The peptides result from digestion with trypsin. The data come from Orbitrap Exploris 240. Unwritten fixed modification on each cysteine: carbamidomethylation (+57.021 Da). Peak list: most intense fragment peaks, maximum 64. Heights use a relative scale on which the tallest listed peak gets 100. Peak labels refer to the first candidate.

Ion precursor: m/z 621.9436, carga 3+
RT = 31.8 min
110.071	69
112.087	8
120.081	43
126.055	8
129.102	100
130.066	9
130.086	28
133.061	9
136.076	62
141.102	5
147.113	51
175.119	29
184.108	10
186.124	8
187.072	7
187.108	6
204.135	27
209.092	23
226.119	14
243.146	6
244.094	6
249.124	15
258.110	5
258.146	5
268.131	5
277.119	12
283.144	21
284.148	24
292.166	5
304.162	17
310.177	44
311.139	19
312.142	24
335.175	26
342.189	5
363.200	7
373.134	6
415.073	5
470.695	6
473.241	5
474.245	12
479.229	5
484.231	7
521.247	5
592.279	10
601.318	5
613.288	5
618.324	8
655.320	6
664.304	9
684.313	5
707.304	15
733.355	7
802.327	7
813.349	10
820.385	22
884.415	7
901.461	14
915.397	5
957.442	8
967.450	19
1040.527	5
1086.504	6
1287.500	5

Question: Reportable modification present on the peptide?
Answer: The answer is no.

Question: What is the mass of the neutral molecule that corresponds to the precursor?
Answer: 1862.809 Da, obtained as 3 × (m/z − 1.00728).

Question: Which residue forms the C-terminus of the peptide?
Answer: Lysine, symbol K.

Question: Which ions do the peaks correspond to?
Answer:
147.113: y1 +K
204.135: y2 +G
335.175: y3 +M
521.247: y5 +AD
592.279: y6 +A
707.304: y7 +D
820.385: y8 +L
957.442: y9 +H
479.229: y9^2
1086.504: y10 +E
243.146: b2 +NK
129.102: y1-H2O
130.086: y1-NH3
186.124: y2-H2O
187.108: y2-NH3
802.327: y14-H2O^2
226.119: b2-NH3
258.110: DAA internal
373.134: EDQ internal
110.071: imm H
136.076: imm Y

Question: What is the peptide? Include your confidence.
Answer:
#1 NKEDQYEHLDAADMGK - very strong